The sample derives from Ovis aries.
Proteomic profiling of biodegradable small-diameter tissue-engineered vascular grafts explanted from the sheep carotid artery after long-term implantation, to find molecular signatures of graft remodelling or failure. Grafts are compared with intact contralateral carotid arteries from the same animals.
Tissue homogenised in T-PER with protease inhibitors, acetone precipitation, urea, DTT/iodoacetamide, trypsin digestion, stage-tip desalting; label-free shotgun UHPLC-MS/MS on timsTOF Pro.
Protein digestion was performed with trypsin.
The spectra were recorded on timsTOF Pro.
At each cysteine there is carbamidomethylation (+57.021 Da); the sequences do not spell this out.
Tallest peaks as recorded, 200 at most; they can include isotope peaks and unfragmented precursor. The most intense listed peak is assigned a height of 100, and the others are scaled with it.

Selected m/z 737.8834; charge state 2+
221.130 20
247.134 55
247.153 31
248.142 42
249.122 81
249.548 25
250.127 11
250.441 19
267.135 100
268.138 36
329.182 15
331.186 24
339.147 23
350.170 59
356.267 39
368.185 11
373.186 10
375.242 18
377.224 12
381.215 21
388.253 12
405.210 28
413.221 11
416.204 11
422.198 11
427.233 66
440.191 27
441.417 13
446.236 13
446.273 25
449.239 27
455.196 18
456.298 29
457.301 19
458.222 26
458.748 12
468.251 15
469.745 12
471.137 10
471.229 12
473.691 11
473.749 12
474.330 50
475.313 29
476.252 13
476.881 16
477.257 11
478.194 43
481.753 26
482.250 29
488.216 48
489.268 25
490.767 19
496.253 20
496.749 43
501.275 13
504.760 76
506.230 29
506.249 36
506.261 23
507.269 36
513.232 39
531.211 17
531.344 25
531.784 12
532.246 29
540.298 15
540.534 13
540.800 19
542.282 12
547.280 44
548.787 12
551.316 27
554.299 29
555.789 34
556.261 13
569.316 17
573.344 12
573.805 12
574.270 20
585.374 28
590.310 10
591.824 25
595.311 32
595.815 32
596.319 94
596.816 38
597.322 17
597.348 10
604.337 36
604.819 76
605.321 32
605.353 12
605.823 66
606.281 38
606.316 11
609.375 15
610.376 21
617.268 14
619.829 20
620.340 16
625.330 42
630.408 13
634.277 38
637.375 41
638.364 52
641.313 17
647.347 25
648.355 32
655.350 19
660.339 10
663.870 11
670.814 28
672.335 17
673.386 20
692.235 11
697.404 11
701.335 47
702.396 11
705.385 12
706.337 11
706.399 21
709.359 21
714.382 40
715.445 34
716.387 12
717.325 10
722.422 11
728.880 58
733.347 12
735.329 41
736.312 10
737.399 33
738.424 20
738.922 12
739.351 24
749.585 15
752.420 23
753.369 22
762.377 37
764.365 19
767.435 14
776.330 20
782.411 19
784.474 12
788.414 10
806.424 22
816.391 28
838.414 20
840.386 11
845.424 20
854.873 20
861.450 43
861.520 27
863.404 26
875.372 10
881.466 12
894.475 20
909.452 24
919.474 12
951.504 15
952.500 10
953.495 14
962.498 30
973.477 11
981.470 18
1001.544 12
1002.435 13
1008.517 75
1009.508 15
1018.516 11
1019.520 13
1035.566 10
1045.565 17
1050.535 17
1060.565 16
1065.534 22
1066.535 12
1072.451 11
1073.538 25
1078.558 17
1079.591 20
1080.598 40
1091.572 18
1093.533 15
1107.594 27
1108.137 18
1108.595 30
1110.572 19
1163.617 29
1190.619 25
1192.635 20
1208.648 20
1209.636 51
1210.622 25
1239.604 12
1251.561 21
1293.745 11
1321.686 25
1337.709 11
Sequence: VFKVYNEAGVTFT [90%]
Modified residues: none
Formula: C70H103N15O20
Bonds covered: 7 of 12
Matched peaks:
m/z 267.14: y2
m/z 596.32: b11-NH3++
m/z 249.12: y2-H2O
m/z 504.76: b9++
m/z 604.82: b11++
m/z 1008.52: b9
m/z 350.17: y3-H2O
m/z 728.88: p-H2O++
m/z 478.19: YNEA internal
m/z 637.38: b5
m/z 596.82: b11-NH3++ isotope
m/z 268.14: y2 isotope
m/z 595.82: b11-H2O++
m/z 595.31: y6
m/z 605.32: b11++ isotope
m/z 1108.60: b10 isotope
m/z 456.30: b4-H2O
m/z 506.23: VYNE internal
m/z 554.30: b10++
m/z 1107.59: b10
m/z 449.24: y4-H2O
m/z 1190.62: b11-H2O
m/z 1210.62: y11-H2O
m/z 506.26: y5-H2O
m/z 838.41: y8
m/z 1079.59: a10
m/z 1208.65: b11
m/z 496.25: b9-NH3++
m/z 457.30: b4-H2O isotope
m/z 375.24: b3
m/z 597.32: b11-NH3++ 2nd isotope
m/z 620.34: b5-NH3
m/z 329.18: AGVT internal
m/z 609.38: a5
m/z 951.50: b8
m/z 476.25: b8++
m/z 250.13: y2-H2O isotope
m/z 606.32: y11-NH3++
m/z 706.34: y7-H2O
m/z 1337.71: b12-H2O
m/z 368.19: y3
m/z 952.50: b8 isotope